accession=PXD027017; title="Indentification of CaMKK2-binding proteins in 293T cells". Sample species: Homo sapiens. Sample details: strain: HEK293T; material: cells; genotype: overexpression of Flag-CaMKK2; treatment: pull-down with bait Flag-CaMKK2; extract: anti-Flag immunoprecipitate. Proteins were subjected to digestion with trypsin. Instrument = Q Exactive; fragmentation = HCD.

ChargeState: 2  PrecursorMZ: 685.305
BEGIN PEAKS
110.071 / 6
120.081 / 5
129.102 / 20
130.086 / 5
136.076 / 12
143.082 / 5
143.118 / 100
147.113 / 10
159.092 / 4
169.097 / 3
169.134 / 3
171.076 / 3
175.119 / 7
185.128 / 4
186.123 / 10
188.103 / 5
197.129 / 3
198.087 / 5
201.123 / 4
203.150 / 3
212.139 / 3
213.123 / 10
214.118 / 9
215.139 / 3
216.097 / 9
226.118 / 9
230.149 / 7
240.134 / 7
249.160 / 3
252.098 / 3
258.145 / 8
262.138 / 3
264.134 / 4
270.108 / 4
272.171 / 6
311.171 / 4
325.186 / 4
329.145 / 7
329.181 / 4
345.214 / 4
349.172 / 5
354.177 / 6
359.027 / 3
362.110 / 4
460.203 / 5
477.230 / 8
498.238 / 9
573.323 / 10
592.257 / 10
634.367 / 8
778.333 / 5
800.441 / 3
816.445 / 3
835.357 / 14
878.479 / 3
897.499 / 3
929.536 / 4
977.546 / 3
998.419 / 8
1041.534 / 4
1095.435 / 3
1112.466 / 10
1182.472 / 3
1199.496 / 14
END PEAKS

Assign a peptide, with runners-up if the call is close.
#1 (cam)-ISNYGWDQSDK (fairly high)

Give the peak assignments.
147.113: y1, 262.138: y2, 349.172: y3, 477.230: y4, 592.257: y5, 778.333: y6, 835.357: y7, 998.419: y8, 1112.466: y9, 1199.496: y10, 258.145: b2, 129.102: y1-H2O, 130.086: y1-NH3, 460.203: y4-NH3, 1095.435: y9-NH3, 1182.472: y10-NH3, 240.134: b2-H2O, 354.177: b3-H2O, 143.118: a1, 230.149: a2, 188.103: QS-CO internal, 198.087: QS-H2O internal, 216.097: QS internal, 136.076: immonium Y, 159.092: immonium W